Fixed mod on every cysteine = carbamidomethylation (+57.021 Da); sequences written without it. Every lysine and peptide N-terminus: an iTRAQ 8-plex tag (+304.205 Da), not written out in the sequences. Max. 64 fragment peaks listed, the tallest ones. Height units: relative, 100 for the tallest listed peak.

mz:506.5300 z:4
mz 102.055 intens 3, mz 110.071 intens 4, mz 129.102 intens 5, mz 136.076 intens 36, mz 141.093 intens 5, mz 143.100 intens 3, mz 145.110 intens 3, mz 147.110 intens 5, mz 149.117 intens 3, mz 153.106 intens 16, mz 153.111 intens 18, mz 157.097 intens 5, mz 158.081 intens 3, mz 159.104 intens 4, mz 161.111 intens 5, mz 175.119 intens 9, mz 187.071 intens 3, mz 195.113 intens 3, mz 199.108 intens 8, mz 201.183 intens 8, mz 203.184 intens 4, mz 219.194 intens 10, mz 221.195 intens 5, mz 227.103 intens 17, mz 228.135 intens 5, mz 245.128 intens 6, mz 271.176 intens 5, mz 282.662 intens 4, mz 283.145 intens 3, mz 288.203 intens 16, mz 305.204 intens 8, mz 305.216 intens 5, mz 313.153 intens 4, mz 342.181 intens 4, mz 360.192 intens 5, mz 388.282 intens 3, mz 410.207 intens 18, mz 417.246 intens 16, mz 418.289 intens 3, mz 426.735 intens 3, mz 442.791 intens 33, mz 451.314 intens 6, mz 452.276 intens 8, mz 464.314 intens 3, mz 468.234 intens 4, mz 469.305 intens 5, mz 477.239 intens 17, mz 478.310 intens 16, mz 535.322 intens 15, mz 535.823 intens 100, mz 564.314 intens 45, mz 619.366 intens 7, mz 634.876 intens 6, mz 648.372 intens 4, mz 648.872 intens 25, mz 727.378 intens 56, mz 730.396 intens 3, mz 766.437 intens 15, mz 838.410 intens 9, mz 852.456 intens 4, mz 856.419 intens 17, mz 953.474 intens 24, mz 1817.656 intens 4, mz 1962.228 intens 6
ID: FKADPEYFELR (0.99)
Calculated mass: 2022.1036 Da; Matched intensity: 68%; Backbone bonds with an ion: 10 of 10; Order taken from the database: none
Peak identities: 535.823 b4++, 727.378 y5, 564.314 y4, 136.076 imm Y, 442.791 b2++, 648.872 b6++, 953.474 y7, 227.103 internal-PE, 856.419 y6, 477.239 y7++, 417.246 y3, 478.310 b3++, 288.203 y2, 175.119 y1, 838.410 y6-H2O, 199.108 internal-PE-CO, 452.276 b1, 619.366 internal-KAD, 469.305 b3-H2O++, 305.216 cleaved tag, 271.176 y2-NH3, 468.234 y7-H2O++, 282.662 y4++, 730.396 b7++, 187.071 internal-AD, 102.055 imm E

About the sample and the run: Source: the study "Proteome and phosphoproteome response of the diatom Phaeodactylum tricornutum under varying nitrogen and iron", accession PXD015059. Species of origin: Phaeodactylum tricornutum. Experimental condition: material: cells; fraction: fraction 2. These spectra were measured on LTQ Orbitrap Velos.